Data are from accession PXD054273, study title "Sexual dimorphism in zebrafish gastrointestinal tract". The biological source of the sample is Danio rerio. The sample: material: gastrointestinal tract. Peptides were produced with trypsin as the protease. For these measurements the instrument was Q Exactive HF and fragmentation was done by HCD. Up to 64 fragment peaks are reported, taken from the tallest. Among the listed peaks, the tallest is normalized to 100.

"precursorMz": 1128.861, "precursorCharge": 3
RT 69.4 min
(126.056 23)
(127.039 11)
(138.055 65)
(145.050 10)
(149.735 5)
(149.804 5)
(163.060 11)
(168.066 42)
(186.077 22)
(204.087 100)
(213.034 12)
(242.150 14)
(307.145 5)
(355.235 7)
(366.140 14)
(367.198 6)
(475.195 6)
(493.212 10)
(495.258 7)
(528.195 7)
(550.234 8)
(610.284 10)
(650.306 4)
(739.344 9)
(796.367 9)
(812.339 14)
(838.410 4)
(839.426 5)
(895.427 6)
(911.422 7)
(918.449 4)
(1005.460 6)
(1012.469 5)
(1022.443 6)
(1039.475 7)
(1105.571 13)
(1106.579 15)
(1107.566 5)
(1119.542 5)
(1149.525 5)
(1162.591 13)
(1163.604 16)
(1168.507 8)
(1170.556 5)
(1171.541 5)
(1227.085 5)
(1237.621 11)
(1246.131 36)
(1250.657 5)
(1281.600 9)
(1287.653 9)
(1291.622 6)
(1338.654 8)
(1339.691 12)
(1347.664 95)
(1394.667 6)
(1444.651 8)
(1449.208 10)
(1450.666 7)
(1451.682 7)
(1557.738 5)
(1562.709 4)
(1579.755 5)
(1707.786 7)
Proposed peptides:
1) LQLIN(+892.32)NTHLYLEQVSDDQYGK with an M+1 precursor - 90%
Chemical formula: C144H227N31O62; Explained intensity: 61%; Bond coverage: 13 of 20; Stretches of unproven order: L1-Q2, N5-H8, S15-D16, Y19-K21
Interpreted peaks:
(126.056 23) (unassigned)
(127.039 11) (unassigned)
(138.055 65) (HexNAc fragment)
(145.050 10) (unassigned)
(149.735 5) (unassigned)
(149.804 5) (unassigned)
(163.060 11) (unassigned)
(168.066 42) (HexNAc-2H2O)
(186.077 22) (HexNAc-H2O)
(204.087 100) (HexNAc)
(213.034 12) (unassigned)
(242.150 14) (b2)
(307.145 5) (unassigned)
(355.235 7) (b3)
(366.140 14) (HexHexNAc)
(367.198 6) (y3)
(475.195 6) (unassigned)
(493.212 10) (unassigned)
(495.258 7) (y4)
(528.195 7) (Hex2HexNAc)
(550.234 8) (unassigned)
(610.284 10) (y5)
(650.306 4) (unassigned)
(739.344 9) (unassigned)
(796.367 9) (unassigned)
(812.339 14) (y7)
(838.410 4) (unassigned)
(839.426 5) (unassigned)
(895.427 6) (unassigned)
(911.422 7) (y8)
(918.449 4) (unassigned)
(1005.460 6) (unassigned)
(1012.469 5) (y17^2)
(1022.443 6) (y9-17)
(1039.475 7) (y9)
(1105.571 13) (unassigned)
(1106.579 15) (unassigned)
(1107.566 5) (unassigned)
(1119.542 5) (unassigned)
(1149.525 5) (unassigned)
(1162.591 13) (unassigned)
(1163.604 16) (unassigned)
(1168.507 8) (y10)
(1170.556 5) (unassigned)
(1171.541 5) (unassigned)
(1227.085 5) (unassigned)
(1237.621 11) (unassigned)
(1246.131 36) (Y0^2)
(1250.657 5) (unassigned)
(1281.600 9) (y11)
(1287.653 9) (unassigned)
(1291.622 6) (unassigned)
(1338.654 8) (unassigned)
(1339.691 12) (unassigned)
(1347.664 95) (Y1^2)
(1394.667 6) (unassigned)
(1444.651 8) (y12)
(1449.208 10) (Y2^2)
(1450.666 7) (unassigned)
(1451.682 7) (unassigned)
(1557.738 5) (y13)
(1562.709 4) (unassigned)
(1579.755 5) (unassigned)
(1707.786 7) (unassigned)